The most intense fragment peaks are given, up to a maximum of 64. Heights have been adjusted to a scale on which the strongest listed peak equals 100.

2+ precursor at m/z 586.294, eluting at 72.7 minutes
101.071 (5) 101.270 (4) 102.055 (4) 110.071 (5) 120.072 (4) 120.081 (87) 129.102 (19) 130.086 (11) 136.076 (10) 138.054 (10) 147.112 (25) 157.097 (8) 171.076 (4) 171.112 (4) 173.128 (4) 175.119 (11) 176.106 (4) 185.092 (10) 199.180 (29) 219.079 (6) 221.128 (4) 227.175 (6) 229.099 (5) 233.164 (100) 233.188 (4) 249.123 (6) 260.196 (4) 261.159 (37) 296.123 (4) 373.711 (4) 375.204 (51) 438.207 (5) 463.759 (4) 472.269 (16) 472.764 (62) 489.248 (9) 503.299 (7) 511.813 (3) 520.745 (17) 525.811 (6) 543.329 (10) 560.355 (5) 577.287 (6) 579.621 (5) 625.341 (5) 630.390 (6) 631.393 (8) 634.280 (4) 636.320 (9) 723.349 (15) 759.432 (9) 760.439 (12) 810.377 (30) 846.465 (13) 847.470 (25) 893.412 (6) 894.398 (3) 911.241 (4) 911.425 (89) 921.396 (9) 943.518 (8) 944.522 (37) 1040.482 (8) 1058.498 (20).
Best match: IFTSSFNPMK
Confidence in the match: confident
Alternative assignments: -
PTMs: none
Molecular formula: C54H82N12O15S
Theoretical neutral mass: 1170.5743 Da
Share of listed intensity explained: 58%
Bond coverage: 8 of 9
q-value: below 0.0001
Residues the ladder does not order: P8-M9
Annotation: 120.081 (imm F), 129.102 (y1-18), 130.086 (y1-17), 147.112 (y1), 221.128 (internal FT-28), 229.099 (internal PM), 233.164 (a2), 249.123 (internal FT), 261.159 (b2), 375.204 (y3), 489.248 (y4), 520.745 (y9-18^2+), 577.287 (precursor-18^2+), 636.320 (y5), 723.349 (y6), 810.377 (y7), 893.412 (y8-18), 894.398 (y8-17), 911.425 (y8), 1040.482 (y9-18), 1058.498 (y9)
Probably co-isolated: LIPSEASLAIR (2+), giving 175.119 (y1), 227.175 (b2), 630.390 (y6), 759.432 (y7), 846.465 (y8), 943.518 (y9)

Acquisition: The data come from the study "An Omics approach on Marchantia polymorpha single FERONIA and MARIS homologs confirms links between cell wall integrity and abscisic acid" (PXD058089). The biological source of the sample is Marchantia polymorpha. The study compares Marchantia polymorpha knock-down mutants of the FERONIA homolog (Mpfer-1) and the MARIS homolog (Mpmri-1) with wild-type Tak-1 and Tak-2 by transcriptomics and proteomics. It asks how these cell wall integrity components regulate defense and abscisic acid responses. Sample details: run type: fraction series; material: thallus with rhizoids; pooled conditions: Tak-1, Tak-2, Mpfer-1, Mpmri-1; extract: strong cation exchange fractionation; fraction: SCX fraction 8. The peptides result from digestion with trypsin. The spectra come from Q Exactive Plus, and fragmentation was by HCD.